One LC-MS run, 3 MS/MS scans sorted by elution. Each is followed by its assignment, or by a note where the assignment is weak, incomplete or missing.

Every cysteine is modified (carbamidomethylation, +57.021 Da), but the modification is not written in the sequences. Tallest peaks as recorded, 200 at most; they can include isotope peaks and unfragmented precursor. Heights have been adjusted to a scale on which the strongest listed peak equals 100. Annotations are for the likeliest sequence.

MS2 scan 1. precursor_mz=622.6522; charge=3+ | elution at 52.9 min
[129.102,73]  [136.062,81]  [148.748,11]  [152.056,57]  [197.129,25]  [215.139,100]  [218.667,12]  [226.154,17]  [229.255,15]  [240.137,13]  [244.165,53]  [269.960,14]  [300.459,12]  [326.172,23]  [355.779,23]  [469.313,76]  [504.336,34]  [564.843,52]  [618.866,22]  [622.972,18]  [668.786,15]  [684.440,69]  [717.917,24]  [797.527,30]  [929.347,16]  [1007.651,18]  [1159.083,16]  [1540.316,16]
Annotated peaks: 244.17: y2 | 469.31: y4 | 684.44: y6 | 797.53: y7 | 1007.65: y9 | 504.34: y9++ | 129.10: y1-H2O | 226.15: y2-H2O | 618.87: y11-H3PO4++ | 326.17: b3-H2O | 215.14: a2
Top hit: ELTSTCS[+79.9663]PIISKPKPK
Posterior probability: 0.75
Lower-ranked matches: ELT[+79.9663]STCSPIISKPKPK (confidence 0.05); ELTS[+79.9663]TCSPIISKPKPK (confidence 0.05)
The fragments leave the site open.

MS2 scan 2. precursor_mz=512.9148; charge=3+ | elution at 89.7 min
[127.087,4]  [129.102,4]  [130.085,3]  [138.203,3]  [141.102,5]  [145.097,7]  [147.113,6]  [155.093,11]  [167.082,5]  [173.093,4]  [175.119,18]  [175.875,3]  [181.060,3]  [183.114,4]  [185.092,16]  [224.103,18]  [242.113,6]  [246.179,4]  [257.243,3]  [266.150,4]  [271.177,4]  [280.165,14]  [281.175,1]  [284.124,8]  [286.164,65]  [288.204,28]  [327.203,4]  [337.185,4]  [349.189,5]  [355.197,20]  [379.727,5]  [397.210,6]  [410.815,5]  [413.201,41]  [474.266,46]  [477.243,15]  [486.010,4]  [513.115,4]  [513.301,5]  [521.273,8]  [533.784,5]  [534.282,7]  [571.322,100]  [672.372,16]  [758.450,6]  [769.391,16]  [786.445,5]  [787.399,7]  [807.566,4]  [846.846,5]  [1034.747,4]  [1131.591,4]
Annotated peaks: 175.12: y1 | 288.20: y2 | 474.27: y4 | 571.32: y5 | 286.16: y5++ | 672.37: y6 | 787.40: y7 | 173.09: b2 | 271.18: y2-NH3 | 769.39: y7-H2O | 533.78: y10-H3PO4++ | 242.11: b3-H2O | 355.20: b4-H2O | 145.10: a2 | 284.12: PGE internal | 397.21: PGEL internal
Top hit: ATSLPS[+79.9663]LDTPGELR
Posterior probability: 0.60
Lower-ranked matches: ATS[+79.9663]LPSLDTPGELR (confidence 0.35)
The fragments leave the site open.

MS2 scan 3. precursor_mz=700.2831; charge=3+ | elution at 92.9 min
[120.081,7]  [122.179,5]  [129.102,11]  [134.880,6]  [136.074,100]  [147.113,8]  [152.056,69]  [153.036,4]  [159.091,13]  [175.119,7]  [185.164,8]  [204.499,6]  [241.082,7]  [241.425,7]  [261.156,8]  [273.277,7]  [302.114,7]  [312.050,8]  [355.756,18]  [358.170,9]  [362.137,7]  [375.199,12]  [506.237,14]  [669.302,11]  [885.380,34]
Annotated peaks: 147.11: y1 | 261.16: y2 | 375.20: y3 | 506.24: y4 | 669.30: y5 | 885.38: y7 | 302.11: b2 | 129.10: y1-H2O | 358.17: y3-NH3 | 120.08: F immonium | 136.07: Y immonium | 159.09: W immonium
Top hit: WDFDTQEEYSEYMNNK
Posterior probability: 0.90
Precursor mass error: +0.6 ppm

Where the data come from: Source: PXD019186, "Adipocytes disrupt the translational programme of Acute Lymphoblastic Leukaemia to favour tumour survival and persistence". Sample: Homo sapiens. Sample conditions: strain: Nalm-6; material: leukaemia cells isolated from co-culture; health: acute lymphoblastic leukaemia; medium: RPMI 1640 with 10% FBS; extract: phosphopeptides (TiO2 enrichment). Proteolysis was carried out with trypsin. Mass spectrometer used: Q Exactive.